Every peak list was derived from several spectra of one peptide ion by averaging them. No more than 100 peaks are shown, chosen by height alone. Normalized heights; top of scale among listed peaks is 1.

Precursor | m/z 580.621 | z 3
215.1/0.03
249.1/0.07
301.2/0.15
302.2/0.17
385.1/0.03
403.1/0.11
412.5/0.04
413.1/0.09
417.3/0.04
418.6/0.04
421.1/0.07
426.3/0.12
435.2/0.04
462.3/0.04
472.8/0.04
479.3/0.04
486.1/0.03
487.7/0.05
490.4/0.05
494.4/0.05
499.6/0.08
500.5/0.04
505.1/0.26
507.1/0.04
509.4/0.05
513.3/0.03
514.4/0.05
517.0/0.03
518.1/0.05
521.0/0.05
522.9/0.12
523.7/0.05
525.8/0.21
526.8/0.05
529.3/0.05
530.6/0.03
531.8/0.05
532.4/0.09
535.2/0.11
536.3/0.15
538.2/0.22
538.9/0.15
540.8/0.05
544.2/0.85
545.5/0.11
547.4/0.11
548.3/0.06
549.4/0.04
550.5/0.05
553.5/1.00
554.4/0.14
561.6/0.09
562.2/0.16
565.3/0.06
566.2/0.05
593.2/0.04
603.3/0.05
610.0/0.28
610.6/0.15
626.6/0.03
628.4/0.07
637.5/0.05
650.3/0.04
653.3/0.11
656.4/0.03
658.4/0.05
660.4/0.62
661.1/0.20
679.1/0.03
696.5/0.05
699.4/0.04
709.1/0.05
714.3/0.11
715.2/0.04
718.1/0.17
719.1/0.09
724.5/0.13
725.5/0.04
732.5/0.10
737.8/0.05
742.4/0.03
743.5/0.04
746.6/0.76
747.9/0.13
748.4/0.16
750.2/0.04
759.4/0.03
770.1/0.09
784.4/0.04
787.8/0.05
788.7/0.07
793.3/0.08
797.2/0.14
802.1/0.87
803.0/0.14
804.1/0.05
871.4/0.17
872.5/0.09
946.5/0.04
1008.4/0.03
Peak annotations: 653.3 is y5; 724.5 is y6 +A; 871.4 is y7 +F; 505.1 is y8(2+) +H; 561.6 is y9(2+) +L; 610.0 is y10(2+) +P; 660.4 is y11(2+) +T; 718.1 is y12(2+) +D; 746.6 is y13(2+) +G; 797.2 is y14(2+) +T; 249.1 is b2 +M(ox)T; 421.1 is b4 +GD; 544.2 is b10(2+); 536.3 is y4-18; 403.1 is b4-18; 426.3 is b8-18(2+); 725.5 is y6 iso1; 872.5 is y7 iso1
Putative peptide: M(ox)TGDTPLHFAVM(ox)FIK
How sure: 99%
Mods: oxidation on M1 and oxidation on M12
Protein: Ankyrin repeat-containing protein C105.02c (SPAC105.02c, Q9P7I0)
Position in protein: 80-94
Organism: Schizosaccharomyces pombe
Order taken from the database: V11-K15

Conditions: Organism of origin: Schizosaccharomyces pombe. Fragment ions were generated by CID. Fragments were measured at unit resolution, so match them within 0.5 m/z.